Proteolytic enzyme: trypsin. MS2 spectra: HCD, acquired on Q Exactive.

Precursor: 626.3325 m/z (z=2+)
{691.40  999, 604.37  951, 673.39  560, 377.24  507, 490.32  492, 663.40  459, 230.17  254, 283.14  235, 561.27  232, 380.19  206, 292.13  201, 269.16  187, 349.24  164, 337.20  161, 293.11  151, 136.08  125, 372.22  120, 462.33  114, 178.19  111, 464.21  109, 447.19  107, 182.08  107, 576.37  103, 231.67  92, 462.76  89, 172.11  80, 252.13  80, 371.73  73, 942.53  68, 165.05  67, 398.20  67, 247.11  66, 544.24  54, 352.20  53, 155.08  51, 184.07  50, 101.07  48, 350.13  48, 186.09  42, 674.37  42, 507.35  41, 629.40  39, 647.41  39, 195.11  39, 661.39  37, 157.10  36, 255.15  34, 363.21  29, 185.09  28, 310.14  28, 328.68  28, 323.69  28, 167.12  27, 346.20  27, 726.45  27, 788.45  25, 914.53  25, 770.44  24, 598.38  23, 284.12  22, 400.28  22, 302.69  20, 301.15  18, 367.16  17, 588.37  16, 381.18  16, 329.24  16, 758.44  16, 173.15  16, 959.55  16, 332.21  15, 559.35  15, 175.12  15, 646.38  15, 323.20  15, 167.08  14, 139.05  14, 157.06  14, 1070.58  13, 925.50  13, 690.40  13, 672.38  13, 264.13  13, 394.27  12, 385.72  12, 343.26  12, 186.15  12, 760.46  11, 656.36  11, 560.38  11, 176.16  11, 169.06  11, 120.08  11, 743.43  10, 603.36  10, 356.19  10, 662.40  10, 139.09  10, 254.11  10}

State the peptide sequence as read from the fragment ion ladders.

The precursor at m/z 626.3325, charge 2+, has a neutral mass of 1250.650 Da.

Reading from the C-terminal end, the y series starts at water plus a proton (19.018):
y1 182.08: +163.06 = Y
y2 310.14: +128.06 = Q
y3 367.16: +57.02 = G
y4 464.21: +97.05 = P
y5 561.27: +97.06 = P
MH+ minus the last y ion: 690.39 = residues left unassigned

b ions: N-terminus first, starting mass one proton (1.007):
b1 377.24: +376.23 = F with the terminal +229.16
b2 490.32: +113.08 = L/I
b3 604.37: +114.05 = N
b4 691.40: +87.03 = S
b5 788.45: +97.05 = P
b7 942.53: +154.08 = a gap (could be G + P, in either order)
b8 1070.58: +128.05 = Q
Step from the last b ion to MH+ less water: 163.07 = Y

The matching peptide is (tmt)-FINSPPGQY; 1250.650 Da is its calculated mass. The ladders do not distinguish L from I.

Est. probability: 99%
Marked peaks:
ion	m/z
immonium Q	101.07
immonium F	120.08
immonium Y	136.08
int PG	155.08
int SP-CO	157.10
int SP-H2O	167.08
int PP-CO	167.12
y1+	182.08
int SP	185.09
int GQ	186.09
int PP	195.11
cleaved tag	230.17
int PPG	252.13
int PGQ	283.14
y2-H2O+	292.13
y2-NH3+	293.11
y2+	310.14
a1+	349.24
y3-NH3+	350.13
y3+	367.16
b1+	377.24
int PPGQ	380.19
y4-NH3+	447.19
a2+	462.33
y4+	464.21
b2+	490.32
y5-NH3+	544.24
y5+	561.27
a3+	576.37
b3+	604.37
a4+	663.40
b4-H2O+	673.39
b4-NH3+	674.37
b4+	691.40
a5+	760.46
b5-H2O+	770.44
b5+	788.45
a7+	914.53
b7-NH3+	925.50
b7+	942.53
b8+	1070.58